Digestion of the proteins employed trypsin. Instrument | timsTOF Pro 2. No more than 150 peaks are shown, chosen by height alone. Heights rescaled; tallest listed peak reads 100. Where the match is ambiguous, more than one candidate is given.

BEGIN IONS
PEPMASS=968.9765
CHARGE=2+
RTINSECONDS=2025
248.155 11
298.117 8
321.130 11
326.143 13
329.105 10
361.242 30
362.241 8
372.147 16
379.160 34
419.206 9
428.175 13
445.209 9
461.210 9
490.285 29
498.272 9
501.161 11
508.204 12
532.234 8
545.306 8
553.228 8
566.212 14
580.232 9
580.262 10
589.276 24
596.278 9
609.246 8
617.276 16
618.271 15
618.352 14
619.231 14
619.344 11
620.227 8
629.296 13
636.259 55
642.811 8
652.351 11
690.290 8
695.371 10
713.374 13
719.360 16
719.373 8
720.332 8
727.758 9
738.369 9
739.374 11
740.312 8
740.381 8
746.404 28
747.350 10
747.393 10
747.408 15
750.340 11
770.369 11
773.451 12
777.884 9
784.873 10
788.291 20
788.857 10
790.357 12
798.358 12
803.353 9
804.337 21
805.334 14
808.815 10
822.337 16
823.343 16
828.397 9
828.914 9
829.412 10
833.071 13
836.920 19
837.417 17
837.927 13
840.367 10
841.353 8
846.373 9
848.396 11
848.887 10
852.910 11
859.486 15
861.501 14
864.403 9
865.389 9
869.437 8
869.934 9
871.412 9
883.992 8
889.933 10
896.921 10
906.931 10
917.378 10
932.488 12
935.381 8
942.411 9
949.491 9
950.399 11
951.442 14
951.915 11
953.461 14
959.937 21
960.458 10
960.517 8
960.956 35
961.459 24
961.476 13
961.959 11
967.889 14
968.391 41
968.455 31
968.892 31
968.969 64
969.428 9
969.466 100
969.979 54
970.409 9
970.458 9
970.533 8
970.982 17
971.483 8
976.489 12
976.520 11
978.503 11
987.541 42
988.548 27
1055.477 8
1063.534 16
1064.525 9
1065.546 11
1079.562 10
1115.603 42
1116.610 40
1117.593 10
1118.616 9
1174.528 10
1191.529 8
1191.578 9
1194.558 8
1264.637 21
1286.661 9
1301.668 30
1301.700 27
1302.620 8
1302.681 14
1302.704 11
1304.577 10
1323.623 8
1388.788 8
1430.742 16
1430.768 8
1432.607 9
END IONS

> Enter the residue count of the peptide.
15 residues long.

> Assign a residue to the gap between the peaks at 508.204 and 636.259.
The step is 128.055; glutamine (Q) has residue mass 128.059 and matches it.

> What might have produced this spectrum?
1) TYNEQWQQLQQELTK (99%)

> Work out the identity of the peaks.
* 248.155 = y2
* 361.242 = y3
* 372.147 = internal NEQ
* 379.160 = b3
* 490.285 = y4
* 508.204 = b4
* 618.352 = y5
* 619.231 = b5-NH3
* 636.259 = b5
* 746.404 = y6
* 747.408 = y6 isotope
* 804.337 = b6-H2O
* 805.334 = b6-H2O isotope
* 822.337 = b6
* 823.343 = b6 isotope
* 828.397 = y13-NH3(2+)
* 836.920 = y13(2+)
* 837.417 = y13(2+) isotope
* 859.486 = y7
* 950.399 = b7
* 960.458 = parent-NH3(2+)
* 968.969 = parent(2+)
* 969.466 = parent(2+) isotope
* 987.541 = y8
* 988.548 = y8 isotope
* 1115.603 = y9
* 1116.610 = y9 isotope
* 1174.528 = b9-NH3
* 1191.529 = b9
* 1301.700 = y10
* 1302.704 = y10 isotope